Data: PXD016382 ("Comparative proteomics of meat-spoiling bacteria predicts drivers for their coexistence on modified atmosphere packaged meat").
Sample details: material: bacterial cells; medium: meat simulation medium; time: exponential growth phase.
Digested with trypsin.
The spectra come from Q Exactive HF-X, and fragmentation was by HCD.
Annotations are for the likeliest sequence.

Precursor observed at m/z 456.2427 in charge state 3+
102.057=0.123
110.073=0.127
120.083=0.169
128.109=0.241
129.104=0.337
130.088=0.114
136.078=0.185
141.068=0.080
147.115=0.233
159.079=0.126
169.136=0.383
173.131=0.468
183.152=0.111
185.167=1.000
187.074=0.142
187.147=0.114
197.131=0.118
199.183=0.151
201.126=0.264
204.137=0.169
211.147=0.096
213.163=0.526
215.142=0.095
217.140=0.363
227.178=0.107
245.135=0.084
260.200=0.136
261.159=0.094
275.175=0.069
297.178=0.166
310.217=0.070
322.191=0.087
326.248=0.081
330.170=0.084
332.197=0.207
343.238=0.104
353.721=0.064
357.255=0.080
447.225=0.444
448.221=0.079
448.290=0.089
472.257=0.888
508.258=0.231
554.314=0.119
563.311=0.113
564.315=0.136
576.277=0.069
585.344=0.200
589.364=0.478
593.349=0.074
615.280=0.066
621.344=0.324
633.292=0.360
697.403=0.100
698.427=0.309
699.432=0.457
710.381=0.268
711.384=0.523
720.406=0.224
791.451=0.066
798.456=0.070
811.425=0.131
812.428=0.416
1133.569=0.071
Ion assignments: y1 = 147.12, y2 = 204.14, y3 = 275.18, y4 = 332.20, y5 = 447.23, y7 = 633.29, b2 = 187.07, b5 = 508.26, b6 = 621.34, b8 = 791.45, y1-18 = 129.10, y1-17 = 130.09, y7-18 = 615.28, a2 = 159.08, a6 = 593.35, Imm-E = 102.06, Imm-H = 110.07
Candidate: GEIHALLGEN(deam)GAGK
Est. probability: 99%
Alternative assignments: none in contention
Modifications: deamidation on N10; Elemental formula: C58H95N17O21; Explained intensity: 24%; Bond coverage: 10 of 13; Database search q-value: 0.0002